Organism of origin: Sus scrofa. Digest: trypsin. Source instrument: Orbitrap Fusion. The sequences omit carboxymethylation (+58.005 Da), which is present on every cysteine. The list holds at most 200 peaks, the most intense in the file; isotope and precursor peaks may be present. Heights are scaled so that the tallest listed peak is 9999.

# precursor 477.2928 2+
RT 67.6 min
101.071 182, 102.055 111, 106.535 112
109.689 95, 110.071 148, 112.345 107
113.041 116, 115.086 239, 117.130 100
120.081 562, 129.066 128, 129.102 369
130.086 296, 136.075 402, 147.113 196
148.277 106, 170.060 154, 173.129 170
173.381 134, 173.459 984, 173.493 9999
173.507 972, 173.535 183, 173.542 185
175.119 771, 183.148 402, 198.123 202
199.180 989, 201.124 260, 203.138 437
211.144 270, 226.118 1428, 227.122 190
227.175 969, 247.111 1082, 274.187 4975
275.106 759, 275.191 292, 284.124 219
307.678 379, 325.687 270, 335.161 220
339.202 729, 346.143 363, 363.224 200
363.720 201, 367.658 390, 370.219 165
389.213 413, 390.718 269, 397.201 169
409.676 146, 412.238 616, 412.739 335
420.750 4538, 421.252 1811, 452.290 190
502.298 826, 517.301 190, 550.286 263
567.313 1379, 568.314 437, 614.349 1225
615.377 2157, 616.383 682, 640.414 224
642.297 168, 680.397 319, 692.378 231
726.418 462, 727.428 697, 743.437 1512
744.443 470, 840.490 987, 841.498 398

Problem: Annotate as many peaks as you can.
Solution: y1 +R (175.12) | y2 +V (274.19) | y3 +D (389.21) | y4 +L (502.30) | y5 +L (615.38) | y6 +Q (743.44) | y7 +P (840.49) | y7^2 (420.75) | b2 +IP (211.14) | b3 +Q (339.20) | b4 +L (452.29) | b6 +LD (680.40) | y6-NH3 (726.42) | y7-NH3^2 (412.24) | a2 (183.15) | internal PQLLD (567.31) | immonium Q (101.07) | y2 M+1 (275.19) | y7-NH3^2 M+1 (412.74) | y7^2 M+1 (421.25) | internal PQLLD M+1 (568.31) | y5 M+1 (616.38) | y6 M+1 (744.44) | y7 M+1 (841.50)

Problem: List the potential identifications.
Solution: IPQLLDVR (very high)

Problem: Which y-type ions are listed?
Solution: y1, y2, y3, y4, y5, y6 and y7.